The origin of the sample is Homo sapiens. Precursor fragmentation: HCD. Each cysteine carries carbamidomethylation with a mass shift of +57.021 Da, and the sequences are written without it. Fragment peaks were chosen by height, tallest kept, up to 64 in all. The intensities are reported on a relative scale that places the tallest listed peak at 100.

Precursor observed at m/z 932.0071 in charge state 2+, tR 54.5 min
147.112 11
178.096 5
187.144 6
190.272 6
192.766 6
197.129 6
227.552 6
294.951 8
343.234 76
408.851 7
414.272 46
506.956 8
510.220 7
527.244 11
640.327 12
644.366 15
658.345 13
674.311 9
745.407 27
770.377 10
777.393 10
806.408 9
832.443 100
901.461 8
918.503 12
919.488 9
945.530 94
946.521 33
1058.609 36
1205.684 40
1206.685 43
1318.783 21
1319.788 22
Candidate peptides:
#1 ITNSELFILSTTEAPVK: 99%
Modifications: none; Formula: C84H139N19O28; Error: -2.2 ppm; Matched intensity: 82%; Bond coverage: 10 of 16; Protein: RNA-binding protein FXR2 (FXR2, P51116); Location: 173-189; Organism: Homo sapiens; Order taken from the database: I1-E5, T12-E13, P15-V16
Fragment ions: 147.112 -> y1, 187.144 -> a2, 197.129 -> b2-H2O, 343.234 -> y3, 414.272 -> y4, 527.244 -> b5-H2O, 640.327 -> b6-H2O, 644.366 -> y6, 658.345 -> b6, 745.407 -> y7, 832.443 -> y8, 901.461 -> b8-NH3, 918.503 -> b8, 945.530 -> y9, 1058.609 -> y10, 1205.684 -> y11, 1206.685 -> y11 iso1, 1318.783 -> y12, 1319.788 -> y12 iso1